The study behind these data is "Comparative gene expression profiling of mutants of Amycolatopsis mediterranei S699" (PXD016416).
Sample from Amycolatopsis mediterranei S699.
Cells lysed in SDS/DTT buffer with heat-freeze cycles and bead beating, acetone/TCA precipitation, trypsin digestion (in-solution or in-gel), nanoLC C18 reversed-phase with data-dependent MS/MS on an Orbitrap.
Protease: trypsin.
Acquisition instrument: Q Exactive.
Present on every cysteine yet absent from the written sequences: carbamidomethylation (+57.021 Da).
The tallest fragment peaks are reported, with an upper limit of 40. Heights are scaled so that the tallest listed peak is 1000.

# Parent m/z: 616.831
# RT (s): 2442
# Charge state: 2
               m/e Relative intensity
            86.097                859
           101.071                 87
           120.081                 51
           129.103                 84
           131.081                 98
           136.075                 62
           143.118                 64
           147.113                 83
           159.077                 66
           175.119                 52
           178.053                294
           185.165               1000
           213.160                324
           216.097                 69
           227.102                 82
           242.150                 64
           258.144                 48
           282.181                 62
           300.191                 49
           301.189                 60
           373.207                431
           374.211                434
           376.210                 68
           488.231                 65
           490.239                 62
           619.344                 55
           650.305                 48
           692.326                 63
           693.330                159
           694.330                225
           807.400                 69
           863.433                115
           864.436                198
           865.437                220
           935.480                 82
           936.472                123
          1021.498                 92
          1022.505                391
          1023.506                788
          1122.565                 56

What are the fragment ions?
147.113 → y1
373.207 → y3
488.231 → y4
692.326 → y6
213.160 → b2
300.191 → b3
129.103 → y1-H2O
258.144 → y2-H2O
282.181 → b3-H2O
185.165 → a2
131.081 → int SA-CO
159.077 → int SA
216.097 → int SAG
227.102 → int PE
242.150 → int AGL
86.097 → immonium L/I
120.081 → immonium F

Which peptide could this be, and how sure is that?
LVSAGLGFDPEK [0.99]

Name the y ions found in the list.
y1, y3, y4 and y6.

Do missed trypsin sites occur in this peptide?
None present.

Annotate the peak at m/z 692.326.
The annotation at m/z 692.326 is y6, which stands for the last 6 residues (GFDPEK), charge 1+.